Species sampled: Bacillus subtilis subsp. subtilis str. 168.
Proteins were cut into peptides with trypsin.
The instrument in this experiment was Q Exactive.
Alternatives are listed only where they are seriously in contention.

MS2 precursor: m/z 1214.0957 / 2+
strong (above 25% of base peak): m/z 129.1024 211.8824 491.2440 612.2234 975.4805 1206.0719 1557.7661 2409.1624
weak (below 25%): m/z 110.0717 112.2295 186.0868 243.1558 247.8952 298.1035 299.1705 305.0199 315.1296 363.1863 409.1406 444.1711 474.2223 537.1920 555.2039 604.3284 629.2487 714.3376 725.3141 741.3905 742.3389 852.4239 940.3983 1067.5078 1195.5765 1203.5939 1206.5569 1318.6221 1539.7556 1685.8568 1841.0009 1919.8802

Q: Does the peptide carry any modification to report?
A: No.

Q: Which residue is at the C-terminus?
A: That is lysine (K).

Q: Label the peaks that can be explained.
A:
mz,ion
363.1863,y3
491.2440,y4
604.3284,y5
741.3905,y6
975.4805,y8
1203.5939,y10
1318.6221,y11
1557.7661,y14
1685.8568,y15
186.0868,b2
315.1296,b3
444.1711,b4
629.2487,b6
742.3389,b7
129.1024,y1-18
474.2223,y4-17
1539.7556,y14-18
298.1035,b3-17
555.2039,b5-17
612.2234,b6-17
725.3141,b7-17
852.4239,b8-18
1206.5569,b12-18
1919.8802,b18-17
1067.5078,b20-18^2+
714.3376,a7
299.1705,int(QGL)
110.0717,immonium H

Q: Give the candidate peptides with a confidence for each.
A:
#1 QGEEQGLKPAADLDFSHIQSEK (near certain, 99%)

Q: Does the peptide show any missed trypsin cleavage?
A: None were missed.

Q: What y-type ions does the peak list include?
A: y3, y4, y5, y6, y8, y10, y11, y14 and y15.

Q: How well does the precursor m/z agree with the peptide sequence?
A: Expected m/z 1214.0930; deviation +2.3 ppm.